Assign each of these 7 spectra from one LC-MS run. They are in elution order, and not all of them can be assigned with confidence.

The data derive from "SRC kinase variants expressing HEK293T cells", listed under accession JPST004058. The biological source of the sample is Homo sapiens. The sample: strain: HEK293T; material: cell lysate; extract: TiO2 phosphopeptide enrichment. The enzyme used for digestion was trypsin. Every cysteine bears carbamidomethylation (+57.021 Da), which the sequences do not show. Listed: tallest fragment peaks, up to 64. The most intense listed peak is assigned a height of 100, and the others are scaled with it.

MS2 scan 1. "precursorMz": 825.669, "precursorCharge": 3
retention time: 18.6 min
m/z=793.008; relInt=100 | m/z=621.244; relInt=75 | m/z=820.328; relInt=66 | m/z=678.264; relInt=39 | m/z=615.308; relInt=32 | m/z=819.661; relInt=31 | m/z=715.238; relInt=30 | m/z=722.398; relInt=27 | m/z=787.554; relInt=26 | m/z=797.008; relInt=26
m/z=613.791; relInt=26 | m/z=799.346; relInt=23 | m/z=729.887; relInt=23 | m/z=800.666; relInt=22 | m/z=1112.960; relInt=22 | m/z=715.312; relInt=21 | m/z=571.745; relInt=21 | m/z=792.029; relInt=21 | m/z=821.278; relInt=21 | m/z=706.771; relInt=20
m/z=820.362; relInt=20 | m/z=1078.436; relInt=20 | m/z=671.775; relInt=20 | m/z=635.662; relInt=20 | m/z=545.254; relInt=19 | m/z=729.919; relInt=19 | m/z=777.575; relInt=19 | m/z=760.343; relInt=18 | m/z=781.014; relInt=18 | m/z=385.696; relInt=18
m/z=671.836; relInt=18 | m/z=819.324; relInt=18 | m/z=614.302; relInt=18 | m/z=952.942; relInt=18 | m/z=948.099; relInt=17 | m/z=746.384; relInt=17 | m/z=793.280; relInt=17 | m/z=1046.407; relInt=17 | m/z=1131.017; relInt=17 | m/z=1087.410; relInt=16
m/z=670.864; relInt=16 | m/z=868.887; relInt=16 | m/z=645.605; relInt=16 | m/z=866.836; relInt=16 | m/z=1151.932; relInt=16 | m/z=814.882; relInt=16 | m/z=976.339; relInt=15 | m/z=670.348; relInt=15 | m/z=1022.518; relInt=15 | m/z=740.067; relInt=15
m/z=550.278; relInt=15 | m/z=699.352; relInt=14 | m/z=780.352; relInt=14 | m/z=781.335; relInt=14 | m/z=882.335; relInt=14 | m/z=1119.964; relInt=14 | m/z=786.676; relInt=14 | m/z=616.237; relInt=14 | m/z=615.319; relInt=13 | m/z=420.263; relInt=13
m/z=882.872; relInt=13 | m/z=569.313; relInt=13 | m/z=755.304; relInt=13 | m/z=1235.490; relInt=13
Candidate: RTEARSS(+79.97)DEENGPPSS(+79.97)PDLDR [0.45]; RTEARS(+79.97)SDEENGPPSS(+79.97)PDLDR [0.20]; RT(+79.97)EARSSDEENGPPSS(+79.97)PDLDR [0.10]; RTEARSS(+79.97)DEENGPPS(+79.97)SPDLDR [0.10]
Same sequence; the site is what is uncertain.
Source protein: Proline-rich AKT1 substrate 1 (AKT1S1, Q96B36)
Fragment ions for the first candidate: 615.308 is y5; 621.244 is b10++; 678.264 is b11++; 706.771 is b12++; 755.304 is b13++; 1046.407 is y9-NH3; 882.335 is y16-H3PO4++; 385.696 is b7-H3PO4++; 793.008 is prec-H3PO4+++; 819.661 is prec-H2O+++

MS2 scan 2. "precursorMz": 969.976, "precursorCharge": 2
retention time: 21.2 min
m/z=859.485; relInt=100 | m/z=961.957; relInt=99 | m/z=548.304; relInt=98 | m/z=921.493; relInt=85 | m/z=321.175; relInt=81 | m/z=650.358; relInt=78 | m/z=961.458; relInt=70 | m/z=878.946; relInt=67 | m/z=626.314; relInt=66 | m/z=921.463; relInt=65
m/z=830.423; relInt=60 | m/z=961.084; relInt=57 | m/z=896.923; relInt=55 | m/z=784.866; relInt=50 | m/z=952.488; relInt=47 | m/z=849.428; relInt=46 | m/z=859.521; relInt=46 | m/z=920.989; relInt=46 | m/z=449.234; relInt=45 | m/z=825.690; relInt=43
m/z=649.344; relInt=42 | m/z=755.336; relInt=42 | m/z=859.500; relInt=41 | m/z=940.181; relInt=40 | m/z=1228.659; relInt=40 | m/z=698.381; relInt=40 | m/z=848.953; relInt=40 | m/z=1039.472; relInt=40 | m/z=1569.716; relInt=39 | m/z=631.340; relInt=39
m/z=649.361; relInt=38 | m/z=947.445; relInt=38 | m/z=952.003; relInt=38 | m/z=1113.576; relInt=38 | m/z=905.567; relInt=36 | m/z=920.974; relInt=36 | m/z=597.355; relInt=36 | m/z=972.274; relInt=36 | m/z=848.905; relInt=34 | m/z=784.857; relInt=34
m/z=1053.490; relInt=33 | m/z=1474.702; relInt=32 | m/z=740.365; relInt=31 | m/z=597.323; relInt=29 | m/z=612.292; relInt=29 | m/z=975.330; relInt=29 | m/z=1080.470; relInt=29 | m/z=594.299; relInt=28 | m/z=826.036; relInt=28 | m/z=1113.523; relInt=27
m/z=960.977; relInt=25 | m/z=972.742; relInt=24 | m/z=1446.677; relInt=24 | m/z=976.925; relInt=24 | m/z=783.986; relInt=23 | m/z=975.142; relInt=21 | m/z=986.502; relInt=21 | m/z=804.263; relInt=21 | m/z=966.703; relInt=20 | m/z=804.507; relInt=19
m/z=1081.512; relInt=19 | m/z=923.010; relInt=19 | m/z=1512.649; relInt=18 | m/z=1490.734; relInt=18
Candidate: LEKPETQSS(+79.97)PITVQSSK [0.55]; LEKPETQS(+79.97)SPITVQSSK [0.40]
Same sequence; the site is what is uncertain.
Source protein: Integrator complex subunit 12 (INTS12, Q96CB8)
Fragment ions for the first candidate: 321.175 is y3; 449.234 is y4; 548.304 is y5; 649.344 is y6; 859.485 is y8; 1113.523 is y10; 784.866 is y14++; 848.905 is y15++; 597.323 is b5; 698.381 is b6; 1080.470 is b9; 1490.734 is b13; 896.923 is b16++; 631.340 is y6-H2O; 612.292 is y11-H2O++; 920.989 is prec-H3PO4++; 960.977 is prec-H2O++; 961.458 is prec-NH3++; 921.493 is prec-H3PO4++ isotope; 961.957 is prec-NH3++ isotope

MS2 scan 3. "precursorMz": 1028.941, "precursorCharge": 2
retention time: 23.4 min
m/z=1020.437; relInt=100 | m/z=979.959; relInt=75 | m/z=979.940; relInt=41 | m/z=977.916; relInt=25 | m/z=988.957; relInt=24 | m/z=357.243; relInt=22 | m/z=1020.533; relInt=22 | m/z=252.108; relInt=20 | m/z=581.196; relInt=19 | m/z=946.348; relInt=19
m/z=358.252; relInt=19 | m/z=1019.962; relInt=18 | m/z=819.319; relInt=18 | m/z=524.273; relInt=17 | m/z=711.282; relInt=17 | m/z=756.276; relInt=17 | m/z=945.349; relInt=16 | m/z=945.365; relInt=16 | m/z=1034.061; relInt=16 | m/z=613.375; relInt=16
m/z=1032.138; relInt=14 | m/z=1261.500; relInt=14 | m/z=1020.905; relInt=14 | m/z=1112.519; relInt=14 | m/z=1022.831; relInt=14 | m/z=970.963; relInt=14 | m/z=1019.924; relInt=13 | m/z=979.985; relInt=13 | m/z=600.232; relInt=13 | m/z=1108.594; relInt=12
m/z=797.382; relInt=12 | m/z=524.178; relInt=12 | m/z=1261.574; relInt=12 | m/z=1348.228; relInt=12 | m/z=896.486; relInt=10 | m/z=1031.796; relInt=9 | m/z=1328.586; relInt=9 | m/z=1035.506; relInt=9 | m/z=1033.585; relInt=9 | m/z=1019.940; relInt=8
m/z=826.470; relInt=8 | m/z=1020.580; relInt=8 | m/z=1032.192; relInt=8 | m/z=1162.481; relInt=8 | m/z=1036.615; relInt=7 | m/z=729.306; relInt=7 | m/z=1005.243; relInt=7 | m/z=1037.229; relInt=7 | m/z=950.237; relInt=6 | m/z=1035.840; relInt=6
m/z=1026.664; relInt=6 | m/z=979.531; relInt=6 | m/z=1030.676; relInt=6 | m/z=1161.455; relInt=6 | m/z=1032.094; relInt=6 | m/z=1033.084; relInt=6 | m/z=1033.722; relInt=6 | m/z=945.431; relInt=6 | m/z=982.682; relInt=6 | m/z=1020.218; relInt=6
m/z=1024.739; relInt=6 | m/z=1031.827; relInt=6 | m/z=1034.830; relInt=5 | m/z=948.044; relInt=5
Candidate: NHSDSSTSESEVSSVS(+79.97)PLK [0.70]; NHSDSSTSESEVSS(+79.97)VSPLK [0.10]; NHSDSSTSESEVS(+79.97)SVSPLK [0.10]
Same sequence; the site is what is uncertain.
Source protein: Serine/threonine-protein phosphatase 4 regulatory subunit 2 (PPP4R2, Q9NY27)
Fragment ions for the first candidate: 357.243 is y3; 797.382 is y7; 1112.519 is y10; 1328.586 is y12; 252.108 is b2; 945.349 is b9; 524.178 is b5-NH3; 979.959 is prec-H3PO4++; 1019.940 is prec-H2O++; 946.348 is b9 isotope

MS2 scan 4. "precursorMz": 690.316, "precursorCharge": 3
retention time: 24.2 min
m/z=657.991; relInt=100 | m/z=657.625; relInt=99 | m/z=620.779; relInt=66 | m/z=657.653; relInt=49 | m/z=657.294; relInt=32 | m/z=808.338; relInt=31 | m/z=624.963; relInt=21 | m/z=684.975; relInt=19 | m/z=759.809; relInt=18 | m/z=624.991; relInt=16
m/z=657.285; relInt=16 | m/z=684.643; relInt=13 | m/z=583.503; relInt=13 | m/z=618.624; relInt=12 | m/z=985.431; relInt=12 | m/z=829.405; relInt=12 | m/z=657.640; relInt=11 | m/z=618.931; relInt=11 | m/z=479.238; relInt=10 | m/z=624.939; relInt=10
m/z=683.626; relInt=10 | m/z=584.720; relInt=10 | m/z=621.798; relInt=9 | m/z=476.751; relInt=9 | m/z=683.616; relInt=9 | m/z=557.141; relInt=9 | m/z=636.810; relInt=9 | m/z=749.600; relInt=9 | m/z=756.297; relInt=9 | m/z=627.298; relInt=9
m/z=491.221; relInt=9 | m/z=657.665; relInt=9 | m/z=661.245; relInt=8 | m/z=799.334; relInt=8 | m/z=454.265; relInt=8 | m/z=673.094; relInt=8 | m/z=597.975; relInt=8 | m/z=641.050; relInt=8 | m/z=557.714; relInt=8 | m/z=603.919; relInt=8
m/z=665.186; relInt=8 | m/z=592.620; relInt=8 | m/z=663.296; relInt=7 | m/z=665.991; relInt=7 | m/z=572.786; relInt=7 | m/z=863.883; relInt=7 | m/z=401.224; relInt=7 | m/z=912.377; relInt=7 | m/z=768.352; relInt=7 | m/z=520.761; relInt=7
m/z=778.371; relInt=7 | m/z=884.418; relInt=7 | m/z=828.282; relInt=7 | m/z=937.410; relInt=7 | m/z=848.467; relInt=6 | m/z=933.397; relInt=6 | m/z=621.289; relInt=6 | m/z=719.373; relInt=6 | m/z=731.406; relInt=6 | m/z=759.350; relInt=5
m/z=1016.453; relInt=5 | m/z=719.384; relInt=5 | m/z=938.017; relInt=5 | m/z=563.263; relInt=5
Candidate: VPEKPPT(+79.97)PKES(+79.97)PHFYR [0.45]; VPEKPPT(+79.97)PKESPHFY(+79.97)R [0.40]; VPEKPPTPKES(+79.97)PHFY(+79.97)R [0.05]
Same sequence; the site is what is uncertain.
Source protein: Junctophilin-1 (JPH1, Q9HDC5)
Fragment ions for the first candidate: 620.779 is y9++; 759.809 is y11++; 808.338 is y12++; 624.939 is y14+++; 985.431 is y15++; 657.294 is y15+++; 454.265 is b4; 759.350 is y12-H3PO4++; 799.334 is y12-H2O++; 731.406 is b7-H3PO4; 657.653 is prec-H3PO4+++; 684.643 is prec-NH3+++; 657.991 is prec-H3PO4+++ isotope; 684.975 is prec-NH3+++ isotope

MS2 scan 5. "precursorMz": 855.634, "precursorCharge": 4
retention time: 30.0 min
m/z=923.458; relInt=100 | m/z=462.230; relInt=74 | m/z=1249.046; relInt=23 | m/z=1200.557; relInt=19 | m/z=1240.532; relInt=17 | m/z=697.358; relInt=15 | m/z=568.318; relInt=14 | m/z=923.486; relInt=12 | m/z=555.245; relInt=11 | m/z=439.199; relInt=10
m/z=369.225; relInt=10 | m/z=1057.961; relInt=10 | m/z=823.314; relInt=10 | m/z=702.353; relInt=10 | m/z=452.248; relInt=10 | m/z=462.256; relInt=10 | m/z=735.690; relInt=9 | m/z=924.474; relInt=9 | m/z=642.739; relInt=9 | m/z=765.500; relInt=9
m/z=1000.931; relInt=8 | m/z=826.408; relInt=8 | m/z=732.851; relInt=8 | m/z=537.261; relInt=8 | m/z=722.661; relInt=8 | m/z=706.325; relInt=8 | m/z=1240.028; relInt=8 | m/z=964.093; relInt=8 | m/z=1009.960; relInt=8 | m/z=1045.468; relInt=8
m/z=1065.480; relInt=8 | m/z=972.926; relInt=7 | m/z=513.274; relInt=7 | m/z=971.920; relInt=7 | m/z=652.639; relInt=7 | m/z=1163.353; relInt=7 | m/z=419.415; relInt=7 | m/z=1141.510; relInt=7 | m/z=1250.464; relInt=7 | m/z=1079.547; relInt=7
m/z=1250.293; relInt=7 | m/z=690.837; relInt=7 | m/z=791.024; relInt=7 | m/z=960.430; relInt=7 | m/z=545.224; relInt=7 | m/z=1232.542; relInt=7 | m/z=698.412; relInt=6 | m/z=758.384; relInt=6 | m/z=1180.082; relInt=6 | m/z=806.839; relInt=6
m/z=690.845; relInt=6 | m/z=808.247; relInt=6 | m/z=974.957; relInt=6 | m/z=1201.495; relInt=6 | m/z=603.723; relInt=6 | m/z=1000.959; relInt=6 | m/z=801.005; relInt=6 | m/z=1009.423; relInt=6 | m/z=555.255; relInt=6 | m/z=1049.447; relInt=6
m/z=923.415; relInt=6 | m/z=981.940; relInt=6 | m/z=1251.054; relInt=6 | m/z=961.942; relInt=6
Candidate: GTEPS(+79.97)PGGTPQPSRPVS(+79.97)PAGPPEGVPEEAQPPR [0.40]; GTEPSPGGT(+79.97)PQPSRPVS(+79.97)PAGPPEGVPEEAQPPR [0.15]; GTEPS(+79.97)PGGT(+79.97)PQPSRPVSPAGPPEGVPEEAQPPR [0.10]; GTEPS(+79.97)PGGTPQPS(+79.97)RPVSPAGPPEGVPEEAQPPR [0.10]
Same sequence; the site is what is uncertain.
Fragment ions for the first candidate: 369.225 is y3; 568.318 is y5; 697.358 is y6; 826.408 is y7; 923.458 is y8; 462.230 is y8++; 1079.547 is y10; 1009.423 is b20++; 1057.961 is b21++; 1249.046 is b25++; 971.920 is b19-H2O++; 960.430 is b20-H3PO4++; 1000.931 is b20-NH3++; 1049.447 is b21-NH3++; 1240.028 is b25-H2O++; 1240.532 is b25-NH3++; 555.245 is internal-PEEAQ

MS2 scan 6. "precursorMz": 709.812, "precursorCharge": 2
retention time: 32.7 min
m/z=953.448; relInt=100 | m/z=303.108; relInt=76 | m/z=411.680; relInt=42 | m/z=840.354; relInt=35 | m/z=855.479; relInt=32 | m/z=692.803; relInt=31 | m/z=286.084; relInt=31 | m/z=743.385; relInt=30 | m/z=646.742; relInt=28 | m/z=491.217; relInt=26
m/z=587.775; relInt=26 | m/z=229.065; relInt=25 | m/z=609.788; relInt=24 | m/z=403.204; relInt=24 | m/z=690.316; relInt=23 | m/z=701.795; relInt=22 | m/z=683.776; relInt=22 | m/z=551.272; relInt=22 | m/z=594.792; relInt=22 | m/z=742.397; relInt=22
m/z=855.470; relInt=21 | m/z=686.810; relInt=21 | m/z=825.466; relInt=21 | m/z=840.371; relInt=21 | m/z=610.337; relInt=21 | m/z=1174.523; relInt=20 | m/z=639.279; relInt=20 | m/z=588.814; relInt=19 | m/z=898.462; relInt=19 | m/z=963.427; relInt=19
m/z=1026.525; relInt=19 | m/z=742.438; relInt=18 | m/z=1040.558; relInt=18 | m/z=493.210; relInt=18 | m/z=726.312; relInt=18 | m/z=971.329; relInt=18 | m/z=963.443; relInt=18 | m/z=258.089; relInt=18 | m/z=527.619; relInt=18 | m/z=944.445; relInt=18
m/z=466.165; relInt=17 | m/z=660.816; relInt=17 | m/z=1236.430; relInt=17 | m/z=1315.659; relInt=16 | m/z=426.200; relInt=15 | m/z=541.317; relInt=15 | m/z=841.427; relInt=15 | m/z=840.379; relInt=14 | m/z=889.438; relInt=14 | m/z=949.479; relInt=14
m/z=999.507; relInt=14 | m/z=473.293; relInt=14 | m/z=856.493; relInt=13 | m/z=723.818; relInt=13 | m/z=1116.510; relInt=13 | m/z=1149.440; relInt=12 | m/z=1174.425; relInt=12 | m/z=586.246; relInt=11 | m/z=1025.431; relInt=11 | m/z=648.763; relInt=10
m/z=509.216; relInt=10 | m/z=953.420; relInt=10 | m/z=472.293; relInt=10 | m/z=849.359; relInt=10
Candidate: NMGYLNSS(+79.97)PLSR [0.90]; NMGYLNSSPLS(+79.97)R [0.05]
Same sequence; the site is what is uncertain.
Modified residues: phosphorylation on S8; Theoretical neutral mass: 1417.6061 Da; Explained intensity: 35%; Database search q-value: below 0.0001; Source protein: Cilia- and flagella-associated protein 97 (CFAP97, Q9P2B7)
Fragment ions for the first candidate: 472.293 is y4; 639.279 is y5; 726.312 is y6; 840.354 is y7; 953.448 is y8; 1116.510 is y9; 303.108 is b3; 466.165 is b4; 541.317 is y5-H3PO4; 742.397 is y7-H3PO4; 411.680 is y7-H2O++; 855.470 is y8-H3PO4; 229.065 is b2-NH3; 286.084 is b3-NH3; 849.359 is b8-H3PO4; 660.816 is prec-H3PO4++

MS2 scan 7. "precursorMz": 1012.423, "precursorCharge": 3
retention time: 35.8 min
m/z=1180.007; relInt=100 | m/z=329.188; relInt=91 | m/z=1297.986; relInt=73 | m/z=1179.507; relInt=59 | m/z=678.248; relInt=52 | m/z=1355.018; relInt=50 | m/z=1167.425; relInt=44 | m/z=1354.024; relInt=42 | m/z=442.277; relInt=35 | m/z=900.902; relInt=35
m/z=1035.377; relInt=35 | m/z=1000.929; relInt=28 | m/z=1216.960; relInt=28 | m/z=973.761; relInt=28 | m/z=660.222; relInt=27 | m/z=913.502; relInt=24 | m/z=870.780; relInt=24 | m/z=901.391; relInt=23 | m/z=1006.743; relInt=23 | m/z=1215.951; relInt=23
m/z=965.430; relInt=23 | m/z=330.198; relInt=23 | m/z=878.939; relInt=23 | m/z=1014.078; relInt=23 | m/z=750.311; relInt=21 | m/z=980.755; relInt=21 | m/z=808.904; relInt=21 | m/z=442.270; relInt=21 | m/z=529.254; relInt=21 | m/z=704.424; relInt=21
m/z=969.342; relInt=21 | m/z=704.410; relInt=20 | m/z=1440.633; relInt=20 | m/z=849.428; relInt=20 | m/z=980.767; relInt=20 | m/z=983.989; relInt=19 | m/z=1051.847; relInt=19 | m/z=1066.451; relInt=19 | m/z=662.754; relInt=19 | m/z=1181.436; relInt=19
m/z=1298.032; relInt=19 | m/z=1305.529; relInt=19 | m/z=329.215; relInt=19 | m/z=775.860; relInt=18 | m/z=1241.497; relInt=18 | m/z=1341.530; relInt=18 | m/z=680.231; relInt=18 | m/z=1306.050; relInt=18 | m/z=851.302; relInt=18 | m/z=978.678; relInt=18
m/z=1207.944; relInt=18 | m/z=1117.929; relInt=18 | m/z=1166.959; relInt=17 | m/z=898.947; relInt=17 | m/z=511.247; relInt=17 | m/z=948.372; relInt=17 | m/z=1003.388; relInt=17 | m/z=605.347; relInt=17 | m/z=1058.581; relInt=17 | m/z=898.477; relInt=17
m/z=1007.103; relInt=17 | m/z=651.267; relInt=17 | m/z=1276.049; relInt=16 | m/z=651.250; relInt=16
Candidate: TCETGEPMEAESGDTSS(+79.97)EGPAQVYLPGR [0.50]; TCETGEPMEAESGDTS(+79.97)SEGPAQVYLPGR [0.25]; TCETGEPMEAESGDT(+79.97)SSEGPAQVYLPGR [0.05]
Same sequence; the site is what is uncertain.
Source protein: Glutamate-rich WD repeat-containing protein 1 (GRWD1, Q9BQ67)
Fragment ions for the first candidate: 329.188 is y3; 442.277 is y4; 605.347 is y5; 704.410 is y6; 1440.633 is y13; 900.902 is y17++; 965.430 is y18++; 1000.929 is y19++; 1179.507 is y22++; 678.248 is b6; 1035.377 is b9; 660.222 is b6-H2O; 1006.743 is prec-NH3+++; 1180.007 is y22++ isotope